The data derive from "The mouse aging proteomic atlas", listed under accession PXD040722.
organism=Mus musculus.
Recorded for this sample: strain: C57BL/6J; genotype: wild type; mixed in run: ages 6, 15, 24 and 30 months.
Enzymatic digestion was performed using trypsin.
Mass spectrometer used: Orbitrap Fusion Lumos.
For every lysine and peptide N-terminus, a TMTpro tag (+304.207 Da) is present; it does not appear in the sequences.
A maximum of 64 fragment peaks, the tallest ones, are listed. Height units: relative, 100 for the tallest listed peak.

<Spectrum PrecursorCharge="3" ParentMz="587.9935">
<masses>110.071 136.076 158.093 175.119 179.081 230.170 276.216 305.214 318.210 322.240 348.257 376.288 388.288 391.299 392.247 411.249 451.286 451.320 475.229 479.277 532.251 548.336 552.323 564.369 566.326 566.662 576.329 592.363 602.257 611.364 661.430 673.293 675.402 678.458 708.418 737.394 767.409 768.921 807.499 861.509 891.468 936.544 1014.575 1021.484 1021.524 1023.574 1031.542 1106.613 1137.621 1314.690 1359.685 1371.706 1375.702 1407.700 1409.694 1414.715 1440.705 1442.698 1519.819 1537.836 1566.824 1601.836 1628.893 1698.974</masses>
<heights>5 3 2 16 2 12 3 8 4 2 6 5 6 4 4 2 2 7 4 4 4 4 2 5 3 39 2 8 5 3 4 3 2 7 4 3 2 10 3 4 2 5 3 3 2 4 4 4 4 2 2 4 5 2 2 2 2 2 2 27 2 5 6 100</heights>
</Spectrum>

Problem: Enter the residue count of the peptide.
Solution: The peptide has 10 residues.

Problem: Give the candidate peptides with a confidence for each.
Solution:
1. SSLM[Oxidation]SEEAKR	0.99

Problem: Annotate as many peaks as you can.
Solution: 158.09 -> y1-NH3+, 175.12 -> y1+, 305.21 -> cleaved tag, 392.25 -> b1+, 451.29 -> a2+, 479.28 -> b2+, 564.37 -> a3+, 566.66 -> prec-CH4SO+++, 592.36 -> b3+, 661.43 -> y3-NH3+, 675.40 -> b4-CH4SO+, 678.46 -> y3+, 807.50 -> y4+, 891.47 -> b6-CH4SO+, 936.54 -> y5+, 1023.57 -> y6+, 1106.61 -> y7-CH4SO+

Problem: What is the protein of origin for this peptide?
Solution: Syntaxin-8 (Stx8, O88983), residues 109 to 118.